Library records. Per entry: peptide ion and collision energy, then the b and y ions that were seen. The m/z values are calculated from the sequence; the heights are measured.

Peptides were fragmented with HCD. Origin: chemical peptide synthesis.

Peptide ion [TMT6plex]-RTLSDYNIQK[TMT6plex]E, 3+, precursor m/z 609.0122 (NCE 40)
```
148.060/2 = y1
193.639/2 = b1²⁺
244.163/2 = b2²⁺
344.221/3 = b4²⁺
401.735/100 = b5²⁺
483.266/12 = b6²⁺
487.319/3 = b2
505.318/34 = y2
512.287/2 = y6²⁺
540.288/40 = b7²⁺
596.830/6 = b8²⁺
633.377/30 = y3
660.859/3 = b9²⁺
746.461/11 = y4
802.462/21 = b5
860.504/4 = y5
965.525/5 = b6
1023.567/4 = y6
1079.568/14 = b7
1338.710/2 = y9
```

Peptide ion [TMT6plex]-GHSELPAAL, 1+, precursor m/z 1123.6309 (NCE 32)
```
287.192/7 = b1
371.229/4 = y4
424.251/21 = b2
511.283/19 = b3
640.325/100 = b4
753.409/81 = b5
850.462/7 = b6
921.499/13 = b7
992.536/12 = b8
```

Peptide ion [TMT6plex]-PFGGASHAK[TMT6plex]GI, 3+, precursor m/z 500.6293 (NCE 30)
```
132.102/1 = y1
377.742/57 = y5²⁺
421.258/16 = y6²⁺
442.235/73 = b7²⁺
456.777/2 = y7²⁺
474.291/2 = b2
477.753/57 = b8²⁺
485.288/26 = y8²⁺
513.798/2 = y9²⁺
531.313/2 = b3
546.381/73 = y3
587.333/2 = y10²⁺
588.334/13 = b4
617.418/100 = y4
659.371/31 = b5
746.403/79 = b6
754.477/9 = y5
841.509/2 = y6
883.462/2 = b7
```

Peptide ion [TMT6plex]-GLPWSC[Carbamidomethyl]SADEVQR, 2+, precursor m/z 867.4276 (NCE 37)
```
175.119/64 = y1
287.192/100 = b1
303.178/8 = y2
400.276/83 = b2
402.246/22 = y3
497.328/6 = b3
531.289/70 = y4
646.315/6 = y5
667.793/3 = y11²⁺
683.408/17 = b4
717.353/6 = y6
770.440/11 = b5
804.385/6 = y7
930.471/7 = b6
964.415/9 = y8
1017.503/5 = b7
1051.447/26 = y9
1088.540/3 = b8
1203.567/15 = b9
1237.527/12 = y10
1332.609/10 = b10
1334.579/61 = y11
1431.678/3 = b11
1447.663/4 = y12
1559.736/5 = b12
```

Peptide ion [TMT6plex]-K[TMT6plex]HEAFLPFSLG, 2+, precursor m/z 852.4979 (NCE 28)
```
276.155/2 = y3
423.224/2 = y4
520.277/38 = y5
536.321/34 = b5²⁺
587.428/5 = b1
592.863/100 = b6²⁺
633.361/4 = y6
641.390/11 = b7²⁺
714.924/28 = b8²⁺
724.487/3 = b2
758.440/28 = b9²⁺
814.982/13 = b10²⁺
924.567/5 = b4
1071.635/13 = b5
1184.719/32 = b6
```

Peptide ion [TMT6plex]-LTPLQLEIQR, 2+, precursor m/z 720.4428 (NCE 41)
```
175.119/75 = y1
303.178/17 = y2
343.254/100 = b1
416.262/42 = y3
444.302/83 = b2
541.355/2 = b3
545.304/12 = y4
654.439/50 = b4
658.388/15 = y5
782.497/65 = b5
786.447/13 = y6
895.581/17 = b6
899.531/9 = y7
996.584/75 = y8
1024.624/25 = b7
1097.631/27 = y9
1137.708/2 = b8
```

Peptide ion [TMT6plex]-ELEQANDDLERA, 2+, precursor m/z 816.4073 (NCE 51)
```
246.156/24 = y2
359.213/100 = b1
375.199/4 = y3
472.297/42 = b2
488.283/19 = y4
601.339/42 = b3
603.310/6 = y5
729.398/15 = b4
800.435/3 = b5
832.380/1 = y7
```

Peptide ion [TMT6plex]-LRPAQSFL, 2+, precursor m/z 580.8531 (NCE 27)
```
132.102/8 = y1
279.170/22 = y2
334.226/8 = b4²⁺
343.254/5 = b1
366.202/4 = y3
398.256/15 = b5²⁺
441.772/36 = b6²⁺
499.355/13 = b2
515.306/100 = b7²⁺
662.351/11 = y6
667.445/4 = b4
795.504/9 = b5
818.452/4 = y7
882.536/9 = b6
1029.604/5 = b7
```